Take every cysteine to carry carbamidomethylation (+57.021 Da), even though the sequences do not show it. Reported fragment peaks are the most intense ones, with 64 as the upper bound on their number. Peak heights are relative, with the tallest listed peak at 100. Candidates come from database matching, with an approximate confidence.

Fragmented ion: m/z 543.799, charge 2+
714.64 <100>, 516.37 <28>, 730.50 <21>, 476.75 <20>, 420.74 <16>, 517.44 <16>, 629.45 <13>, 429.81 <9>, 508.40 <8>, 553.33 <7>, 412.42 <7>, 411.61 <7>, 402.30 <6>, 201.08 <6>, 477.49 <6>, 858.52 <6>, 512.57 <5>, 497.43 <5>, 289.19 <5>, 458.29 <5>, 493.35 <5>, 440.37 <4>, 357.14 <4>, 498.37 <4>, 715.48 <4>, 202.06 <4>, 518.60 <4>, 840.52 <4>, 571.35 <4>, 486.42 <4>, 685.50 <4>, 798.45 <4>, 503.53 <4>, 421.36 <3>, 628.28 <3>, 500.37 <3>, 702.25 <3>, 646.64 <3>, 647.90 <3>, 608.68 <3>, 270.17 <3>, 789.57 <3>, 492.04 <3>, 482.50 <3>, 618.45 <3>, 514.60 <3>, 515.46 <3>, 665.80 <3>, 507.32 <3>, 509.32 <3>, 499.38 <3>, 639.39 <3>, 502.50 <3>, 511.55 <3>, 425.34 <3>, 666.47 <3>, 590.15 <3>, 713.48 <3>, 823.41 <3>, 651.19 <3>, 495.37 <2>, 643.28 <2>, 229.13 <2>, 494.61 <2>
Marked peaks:
y2 289.19
y3 402.30
y4 516.37
y5 629.45
y6 730.50
y7 858.52
y7++ 429.81
b2 229.13
b3 357.14
b4 458.29
b5 571.35
b6 685.50
b7 798.45
y6-NH3 713.48
y7-H2O 840.52
y7-H2O++ 420.74
b4-H2O 440.37
b5-H2O 553.33
a2 201.08
Potential peptides:
1. DLQTLNLNR (prob. 99%)
PTMs: none | Molecular formula: C45H79N15O16 | Species: Rattus norvegicus | Measured neutral mass: 1085.583 Da | Stretches of unproven order: D1-L2, N8-R9

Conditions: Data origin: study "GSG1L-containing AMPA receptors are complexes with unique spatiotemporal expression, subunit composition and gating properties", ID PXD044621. Biological source: Rattus norvegicus. Recorded for this sample: material: brain membranes; extract: affinity purified protein complexes, in-gel tryptic digest. The proteins were cleaved with trypsin. MS used: LTQ Orbitrap Elite. Expect fragment mass errors of up to 0.5 m/z.